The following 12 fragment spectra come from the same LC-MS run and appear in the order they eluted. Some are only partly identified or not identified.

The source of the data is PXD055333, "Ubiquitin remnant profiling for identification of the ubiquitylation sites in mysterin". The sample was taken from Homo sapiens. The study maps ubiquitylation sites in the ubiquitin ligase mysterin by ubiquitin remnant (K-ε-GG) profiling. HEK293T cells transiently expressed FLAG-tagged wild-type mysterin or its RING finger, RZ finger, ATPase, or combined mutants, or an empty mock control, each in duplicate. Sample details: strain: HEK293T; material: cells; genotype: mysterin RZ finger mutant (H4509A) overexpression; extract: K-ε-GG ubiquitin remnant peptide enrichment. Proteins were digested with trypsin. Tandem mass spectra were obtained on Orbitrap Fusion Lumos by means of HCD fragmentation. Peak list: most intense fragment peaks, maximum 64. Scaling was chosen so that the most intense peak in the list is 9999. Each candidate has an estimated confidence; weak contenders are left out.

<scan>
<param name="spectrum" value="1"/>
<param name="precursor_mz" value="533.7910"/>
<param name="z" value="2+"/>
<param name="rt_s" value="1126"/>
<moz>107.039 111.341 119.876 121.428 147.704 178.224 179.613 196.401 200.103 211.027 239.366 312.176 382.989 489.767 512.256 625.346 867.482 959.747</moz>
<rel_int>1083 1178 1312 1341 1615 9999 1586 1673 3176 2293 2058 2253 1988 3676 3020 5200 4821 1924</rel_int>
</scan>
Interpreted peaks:
mz,ion
312.176,y2 +HR
512.256,y4 +AE
625.346,y5 +I
867.482,y6 +K[+114.0429]
200.103,b2 +AQ
489.767,y7-NH3^2
ID: AQK[+114.0429]IAEHR 0.99
Bond coverage: 4 of 7
Species: Homo sapiens
Measured neutral mass: 1065.567 Da

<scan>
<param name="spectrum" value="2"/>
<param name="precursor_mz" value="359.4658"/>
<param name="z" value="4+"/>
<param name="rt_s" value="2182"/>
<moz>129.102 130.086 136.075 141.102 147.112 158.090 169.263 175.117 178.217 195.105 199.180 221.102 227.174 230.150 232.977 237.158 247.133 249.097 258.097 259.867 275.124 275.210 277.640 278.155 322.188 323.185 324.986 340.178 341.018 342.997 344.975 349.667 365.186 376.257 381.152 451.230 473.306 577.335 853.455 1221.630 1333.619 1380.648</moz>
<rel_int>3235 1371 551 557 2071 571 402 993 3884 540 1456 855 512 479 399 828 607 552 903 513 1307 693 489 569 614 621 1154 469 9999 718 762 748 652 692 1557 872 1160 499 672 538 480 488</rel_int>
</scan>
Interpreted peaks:
mz,ion
147.112,y1 +K
275.210,y2 +K
376.257,y3 +T
473.306,y4 +P
237.158,y4^2
853.455,y8
227.174,b2 +LL
129.102,y1-H2O
130.086,y1-NH3
199.180,a2
381.152,internal-HGAD
ID: LLLK[+114.0429]HGADPTKK 0.99
Bond coverage: 6 of 11
Species: Homo sapiens
Measured neutral mass: 1433.834 Da

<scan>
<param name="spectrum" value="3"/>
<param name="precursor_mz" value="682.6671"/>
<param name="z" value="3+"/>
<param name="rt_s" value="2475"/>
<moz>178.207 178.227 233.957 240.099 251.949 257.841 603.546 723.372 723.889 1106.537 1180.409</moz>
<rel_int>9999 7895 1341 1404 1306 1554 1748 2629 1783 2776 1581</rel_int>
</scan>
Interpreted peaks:
mz,ion
1106.537,y11
723.372,y13^2 +PK[+114.0429]
ID: ATAQDNPK[+114.0429]SATEQSGTGIR 0.60
Measured neutral mass: 2044.979 Da

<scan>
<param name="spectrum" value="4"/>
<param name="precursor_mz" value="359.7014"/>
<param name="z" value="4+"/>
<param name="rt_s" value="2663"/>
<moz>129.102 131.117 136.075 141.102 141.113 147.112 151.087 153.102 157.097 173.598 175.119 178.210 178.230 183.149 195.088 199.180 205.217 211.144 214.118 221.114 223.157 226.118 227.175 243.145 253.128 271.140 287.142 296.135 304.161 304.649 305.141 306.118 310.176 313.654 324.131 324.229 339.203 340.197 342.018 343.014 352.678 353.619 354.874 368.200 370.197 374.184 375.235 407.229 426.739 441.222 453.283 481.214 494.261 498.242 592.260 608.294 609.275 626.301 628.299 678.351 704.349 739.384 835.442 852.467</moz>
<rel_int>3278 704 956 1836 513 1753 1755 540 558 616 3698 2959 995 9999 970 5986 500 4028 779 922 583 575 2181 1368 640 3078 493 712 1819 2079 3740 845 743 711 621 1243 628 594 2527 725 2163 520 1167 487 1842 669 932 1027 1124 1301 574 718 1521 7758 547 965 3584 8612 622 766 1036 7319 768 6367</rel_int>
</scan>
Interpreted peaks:
mz,ion
175.119,y1 +R
304.161,y2 +E
441.222,y3 +H
221.114,y3^2
498.242,y4 +G
626.301,y5 +Q
313.654,y5^2
739.384,y6 +L
370.197,y6^2
852.467,y7 +L
426.739,y7^2
354.874,y9^3 +PI
374.184,b2 +MK[+114.0429]
481.214,y4-NH3
608.294,y5-H2O
609.275,y5-NH3
304.649,y5-H2O^2
305.141,y5-NH3^2
835.442,y7-NH3
183.149,internal-PI-CO
195.088,internal-GH
199.180,internal-IL-CO
211.144,internal-PI
227.175,internal-IL
306.118,internal-GHE-H2O
324.131,internal-GHE
324.229,internal-PIL
340.197,internal-K[+114.0429]P
453.283,internal-K[+114.0429]PI
ID: MK[+114.0429]PILLQGHER 0.99
Bond coverage: 8 of 10
Species: Homo sapiens
Measured neutral mass: 1434.776 Da

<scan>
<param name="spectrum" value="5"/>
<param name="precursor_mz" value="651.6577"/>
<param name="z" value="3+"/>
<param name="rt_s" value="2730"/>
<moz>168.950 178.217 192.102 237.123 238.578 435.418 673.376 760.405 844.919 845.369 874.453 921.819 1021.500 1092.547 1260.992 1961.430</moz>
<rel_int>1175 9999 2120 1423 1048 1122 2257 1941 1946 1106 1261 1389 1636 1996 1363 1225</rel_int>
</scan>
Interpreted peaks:
mz,ion
673.376,y5
760.405,y6 +S
874.453,y7 +N
1021.500,y8 +F
1092.547,y9 +A
844.919,y15^2
237.123,a2
ID: YTPSQQGVAFNSGAK[+114.0429]QR 0.90
Bond coverage: 6 of 16
Species: Homo sapiens
Measured neutral mass: 1951.951 Da

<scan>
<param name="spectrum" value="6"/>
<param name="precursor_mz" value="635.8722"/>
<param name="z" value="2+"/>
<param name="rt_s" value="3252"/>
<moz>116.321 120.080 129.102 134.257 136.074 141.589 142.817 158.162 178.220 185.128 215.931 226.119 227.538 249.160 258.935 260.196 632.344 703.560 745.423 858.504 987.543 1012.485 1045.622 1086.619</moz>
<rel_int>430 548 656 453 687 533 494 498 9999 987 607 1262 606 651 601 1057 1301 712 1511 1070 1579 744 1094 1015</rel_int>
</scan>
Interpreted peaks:
mz,ion
632.344,y4
745.423,y5 +L
858.504,y6 +I
987.543,y7 +E
1086.619,y8 +V
185.128,b2 +LA
129.102,y1-H2O
ID: LAVEILNK[+114.0429]EK 0.95
Bond coverage: 5 of 9
Species: Homo sapiens
Measured neutral mass: 1269.730 Da

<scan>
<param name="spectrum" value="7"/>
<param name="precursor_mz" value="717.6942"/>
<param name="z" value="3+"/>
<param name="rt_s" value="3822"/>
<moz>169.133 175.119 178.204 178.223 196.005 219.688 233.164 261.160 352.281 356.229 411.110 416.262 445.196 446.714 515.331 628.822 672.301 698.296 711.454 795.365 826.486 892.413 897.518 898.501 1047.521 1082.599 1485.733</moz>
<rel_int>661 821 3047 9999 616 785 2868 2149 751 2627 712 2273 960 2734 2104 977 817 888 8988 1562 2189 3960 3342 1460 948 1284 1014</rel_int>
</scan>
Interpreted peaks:
mz,ion
175.119,y1 +R
416.262,y4 +AVA
515.331,y5 +V
711.454,y7 +PV
356.229,y7^2
826.486,y8 +D
897.518,y9 +A
1082.599,y11 +GQ
261.160,b2 +LF
233.164,a2
ID: LFYK[+114.0429]C[+57.0215]DQGQADPVVAVAR 0.99
Bond coverage: 8 of 17
Species: Homo sapiens
Measured neutral mass: 2150.061 Da

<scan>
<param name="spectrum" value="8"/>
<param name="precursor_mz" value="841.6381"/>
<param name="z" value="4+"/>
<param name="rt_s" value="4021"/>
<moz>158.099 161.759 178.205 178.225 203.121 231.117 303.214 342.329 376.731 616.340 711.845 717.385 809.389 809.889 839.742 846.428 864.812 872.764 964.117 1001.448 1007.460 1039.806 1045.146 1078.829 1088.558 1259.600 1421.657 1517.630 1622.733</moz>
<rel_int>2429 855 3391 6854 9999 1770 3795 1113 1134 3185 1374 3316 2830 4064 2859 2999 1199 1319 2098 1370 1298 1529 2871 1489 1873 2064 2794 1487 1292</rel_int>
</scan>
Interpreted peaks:
mz,ion
303.214,y2 +KR
616.340,y5 +PTD
717.385,y6 +T
846.428,y7 +E
1088.558,y9 +EL
1421.657,y12 +SDM
809.389,y14^2 +PV
1045.146,y26^3
231.117,b2 +MV
203.121,a2
809.889,y14^2+i
ID: MVDENC[+57.0215]VGFDHTVK[+114.0429]PVSDMELETPTDKR 0.90
Bond coverage: 8 of 27
Species: Homo sapiens
Measured neutral mass: 3362.523 Da

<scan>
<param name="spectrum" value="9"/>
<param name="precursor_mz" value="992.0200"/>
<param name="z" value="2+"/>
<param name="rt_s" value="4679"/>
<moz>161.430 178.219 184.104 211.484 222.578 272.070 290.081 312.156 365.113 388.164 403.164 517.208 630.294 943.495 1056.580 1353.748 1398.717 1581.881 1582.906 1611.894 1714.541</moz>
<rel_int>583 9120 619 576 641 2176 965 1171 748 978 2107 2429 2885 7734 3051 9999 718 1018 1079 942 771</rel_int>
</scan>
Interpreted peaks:
mz,ion
943.495,y8
1056.580,y9 +L
1353.748,y12 +PTV
290.081,b2 +[+42.0106]-SC[+57.0215]
403.164,b3 +I
517.208,b4 +N
630.294,b5 +L
272.070,b2-H2O
388.164,internal-C[+57.0215]IN
ID: [+42.0106]-SC[+57.0215]INLPTVLPGSPSK[+114.0429]TR 0.90
Bond coverage: 6 of 16
Species: Homo sapiens
Measured neutral mass: 1982.025 Da

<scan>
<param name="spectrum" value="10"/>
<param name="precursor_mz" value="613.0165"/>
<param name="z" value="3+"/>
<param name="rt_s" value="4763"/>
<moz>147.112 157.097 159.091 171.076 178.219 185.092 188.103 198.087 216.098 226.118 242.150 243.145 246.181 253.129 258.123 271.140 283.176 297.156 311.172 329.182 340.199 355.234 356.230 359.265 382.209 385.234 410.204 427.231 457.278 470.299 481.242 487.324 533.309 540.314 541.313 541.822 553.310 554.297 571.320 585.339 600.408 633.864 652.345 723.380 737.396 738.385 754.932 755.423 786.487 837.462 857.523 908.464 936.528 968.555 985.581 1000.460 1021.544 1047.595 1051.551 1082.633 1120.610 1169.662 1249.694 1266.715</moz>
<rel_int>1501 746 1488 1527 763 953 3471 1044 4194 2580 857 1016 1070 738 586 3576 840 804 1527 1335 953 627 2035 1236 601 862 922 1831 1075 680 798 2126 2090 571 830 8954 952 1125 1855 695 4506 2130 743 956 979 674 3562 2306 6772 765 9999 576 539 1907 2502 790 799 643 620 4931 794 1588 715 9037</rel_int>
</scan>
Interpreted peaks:
mz,ion
147.112,y1 +K
246.181,y2 +V
359.265,y3 +L
487.324,y4 +Q
600.408,y5 +L
786.487,y6 +W
857.523,y7 +A
985.581,y8 +Q
1082.633,y9 +P
541.822,y9^2
1169.662,y10 +S
585.339,y10^2
1266.715,y11 +P
633.864,y11^2
754.932,y12^2 +K[+114.0429]
216.098,b2 +NT
329.182,b3 +L
571.320,b4 +K[+114.0429]
1051.551,b9
470.299,y4-NH3
385.234,y6-NH3^2
968.555,y8-NH3
533.309,y9-NH3^2
1249.694,y11-NH3
198.087,b2-H2O
311.172,b3-H2O
553.310,b4-H2O
554.297,b4-NH3
737.396,b6-H2O
188.103,a2
157.097,internal-PS-CO
185.092,internal-PS
226.118,internal-PQ
242.150,internal-LQ
258.123,internal-AW
297.156,internal-PQA
340.199,internal-K[+114.0429]P
355.234,internal-LQL
356.230,internal-LK[+114.0429]
410.204,internal-PSPQ
427.231,internal-K[+114.0429]PS
457.278,internal-TLK[+114.0429]
481.242,internal-PSPQA
540.314,internal-LK[+114.0429]PS
541.313,internal-WLQL
159.091,imm W
ID: NTLK[+114.0429]PSPQAWLQLVK 0.99
Bond coverage: 13 of 14
Species: Homo sapiens
Measured neutral mass: 1836.028 Da

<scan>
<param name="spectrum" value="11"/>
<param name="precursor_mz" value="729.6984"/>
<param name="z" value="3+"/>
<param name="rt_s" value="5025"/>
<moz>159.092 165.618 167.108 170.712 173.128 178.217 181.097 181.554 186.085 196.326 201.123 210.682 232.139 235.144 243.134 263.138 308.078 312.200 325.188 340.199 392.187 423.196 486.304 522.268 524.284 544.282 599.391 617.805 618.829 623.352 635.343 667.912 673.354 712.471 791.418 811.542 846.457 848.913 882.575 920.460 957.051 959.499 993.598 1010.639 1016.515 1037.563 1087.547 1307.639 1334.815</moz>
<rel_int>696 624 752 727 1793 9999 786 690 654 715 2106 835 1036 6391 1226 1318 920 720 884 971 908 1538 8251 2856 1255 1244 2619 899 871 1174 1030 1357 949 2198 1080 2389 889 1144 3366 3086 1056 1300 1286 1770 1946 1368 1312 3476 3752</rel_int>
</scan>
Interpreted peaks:
mz,ion
791.418,y6
920.460,y7 +E
1307.639,y11
848.913,y13^2 +FK[+114.0429]
263.138,b2 +YV
392.187,b3 +E
235.144,a2
159.092,imm W
ID: YVEVFK[+114.0429]SNSVEMDWVLK 0.90
Bond coverage: 6 of 16
Species: Homo sapiens
Measured neutral mass: 2186.073 Da

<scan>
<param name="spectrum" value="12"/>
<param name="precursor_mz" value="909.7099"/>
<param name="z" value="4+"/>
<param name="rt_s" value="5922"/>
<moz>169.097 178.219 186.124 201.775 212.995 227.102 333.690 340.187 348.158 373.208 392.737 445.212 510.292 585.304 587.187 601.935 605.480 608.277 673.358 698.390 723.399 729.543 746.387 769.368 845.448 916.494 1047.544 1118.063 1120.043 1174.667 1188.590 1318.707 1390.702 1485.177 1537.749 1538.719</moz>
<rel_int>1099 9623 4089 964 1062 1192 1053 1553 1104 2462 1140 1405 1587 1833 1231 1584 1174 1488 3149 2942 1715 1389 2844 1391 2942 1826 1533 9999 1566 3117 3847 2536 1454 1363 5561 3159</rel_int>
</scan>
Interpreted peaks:
mz,ion
373.208,y3 +PEK
746.387,y5 +K[+114.0429]M
845.448,y6 +V
916.494,y7 +A
1047.544,y8 +M
1537.749,y12
769.368,y12^2
1118.063,y18^2
723.399,b7
186.124,a2
340.187,internal-PEI
348.158,internal-AFE
510.292,internal-PEIAV
585.304,internal-PPQYV
673.358,internal-PEIAVY
698.390,internal-PPQYVL
ID: NVPEIAVYPAFEAPPQYVLPTYEMAVK[+114.0429]MPEK 0.90
Bond coverage: 8 of 30
Species: Homo sapiens
Measured neutral mass: 3634.810 Da